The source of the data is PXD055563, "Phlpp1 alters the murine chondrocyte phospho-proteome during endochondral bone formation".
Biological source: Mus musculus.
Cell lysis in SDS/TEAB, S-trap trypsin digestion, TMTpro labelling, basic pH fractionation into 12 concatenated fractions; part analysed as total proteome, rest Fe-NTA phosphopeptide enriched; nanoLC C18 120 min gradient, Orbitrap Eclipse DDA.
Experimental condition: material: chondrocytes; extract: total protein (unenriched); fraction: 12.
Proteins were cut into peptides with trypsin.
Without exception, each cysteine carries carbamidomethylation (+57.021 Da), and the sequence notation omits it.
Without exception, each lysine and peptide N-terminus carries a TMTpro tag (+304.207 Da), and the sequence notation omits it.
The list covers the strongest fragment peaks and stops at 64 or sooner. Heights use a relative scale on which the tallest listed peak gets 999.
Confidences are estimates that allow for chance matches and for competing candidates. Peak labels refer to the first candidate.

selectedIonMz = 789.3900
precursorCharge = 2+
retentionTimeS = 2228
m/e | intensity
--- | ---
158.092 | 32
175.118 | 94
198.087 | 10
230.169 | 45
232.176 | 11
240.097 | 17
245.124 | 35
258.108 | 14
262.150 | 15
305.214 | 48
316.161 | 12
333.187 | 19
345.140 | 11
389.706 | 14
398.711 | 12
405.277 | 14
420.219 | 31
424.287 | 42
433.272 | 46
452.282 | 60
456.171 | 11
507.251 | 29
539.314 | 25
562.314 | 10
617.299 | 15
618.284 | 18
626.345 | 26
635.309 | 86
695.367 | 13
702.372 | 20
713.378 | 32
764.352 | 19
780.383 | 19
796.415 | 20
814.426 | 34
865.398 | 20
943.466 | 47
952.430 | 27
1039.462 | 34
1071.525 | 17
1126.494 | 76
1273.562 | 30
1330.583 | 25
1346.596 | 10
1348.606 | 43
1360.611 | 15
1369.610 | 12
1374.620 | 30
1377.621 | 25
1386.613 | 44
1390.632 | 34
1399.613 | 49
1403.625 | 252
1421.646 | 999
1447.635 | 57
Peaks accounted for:
175.118  y1 +R
262.150  y2 +S
333.187  y3 +A
420.219  y4 +S
507.251  y5 +S
635.309  y6 +Q
764.352  y7 +E
865.398  y8 +T
952.430  y9 +S
1039.462  y10 +S
1126.494  y11 +S
452.282  b1 +F
539.314  b2 +S
626.345  b3 +S
713.378  b4 +S
814.426  b5 +T
943.466  b6 +E
1071.525  b7 +Q
158.092  y1-NH3
245.124  y2-NH3
316.161  y3-NH3
617.299  y6-H2O
618.284  y6-NH3
695.367  b4-H2O
796.415  b5-H2O
424.287  a1
780.383  parent-H2O^2+
345.140  int. EQS
305.214  whole tag
Possible identities:
#1 FSSSTEQSSASR, probability 0.99
Formula: C58[13C]7H105N17[15N]2O26 | Explained intensity: 34% | Bond coverage: 11 of 11 | Neutral mass: 1576.765 Da